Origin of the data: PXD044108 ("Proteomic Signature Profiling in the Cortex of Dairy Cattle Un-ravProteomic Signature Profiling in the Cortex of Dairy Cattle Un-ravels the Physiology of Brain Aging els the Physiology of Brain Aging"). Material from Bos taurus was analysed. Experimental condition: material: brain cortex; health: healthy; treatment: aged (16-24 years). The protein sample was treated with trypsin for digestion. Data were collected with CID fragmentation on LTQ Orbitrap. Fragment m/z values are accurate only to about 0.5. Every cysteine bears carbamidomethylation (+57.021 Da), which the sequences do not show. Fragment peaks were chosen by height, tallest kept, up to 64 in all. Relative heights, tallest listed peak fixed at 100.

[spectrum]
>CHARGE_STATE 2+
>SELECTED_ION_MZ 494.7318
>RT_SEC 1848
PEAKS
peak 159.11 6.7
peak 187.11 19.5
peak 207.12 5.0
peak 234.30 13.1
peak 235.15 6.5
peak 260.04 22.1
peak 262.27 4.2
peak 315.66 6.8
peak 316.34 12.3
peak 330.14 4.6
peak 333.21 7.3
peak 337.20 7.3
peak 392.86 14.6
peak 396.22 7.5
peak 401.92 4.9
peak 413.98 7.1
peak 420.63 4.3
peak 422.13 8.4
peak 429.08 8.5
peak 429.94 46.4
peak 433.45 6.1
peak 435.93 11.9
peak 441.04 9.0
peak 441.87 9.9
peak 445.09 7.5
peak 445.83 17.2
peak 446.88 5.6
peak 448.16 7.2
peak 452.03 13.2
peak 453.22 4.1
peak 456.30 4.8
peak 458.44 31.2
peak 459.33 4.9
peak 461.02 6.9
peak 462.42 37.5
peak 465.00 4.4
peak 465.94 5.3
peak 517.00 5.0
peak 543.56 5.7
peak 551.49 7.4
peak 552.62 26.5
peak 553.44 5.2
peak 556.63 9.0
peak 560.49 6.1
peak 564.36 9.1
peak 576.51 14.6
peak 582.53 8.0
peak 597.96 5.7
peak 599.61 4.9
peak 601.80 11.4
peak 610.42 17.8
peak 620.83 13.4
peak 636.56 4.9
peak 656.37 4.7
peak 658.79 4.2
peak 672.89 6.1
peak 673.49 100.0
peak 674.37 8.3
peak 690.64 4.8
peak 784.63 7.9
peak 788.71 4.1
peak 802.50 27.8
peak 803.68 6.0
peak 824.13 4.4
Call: ADEPDQVSK (very high)
PTMs: none; Chemical formula: C40H65N11O18; Bonds covered: 5 of 8; Observed mass: 987.449 Da
Peak assignments:
234.30 → y2+
333.21 → y3+
576.51 → y5+
673.49 → y6+
802.50 → y7+
187.11 → b2+
159.11 → a2+
316.34 → b3+ or y3-NH3+
674.37 → y6+ 13C
803.68 → y7+ 13C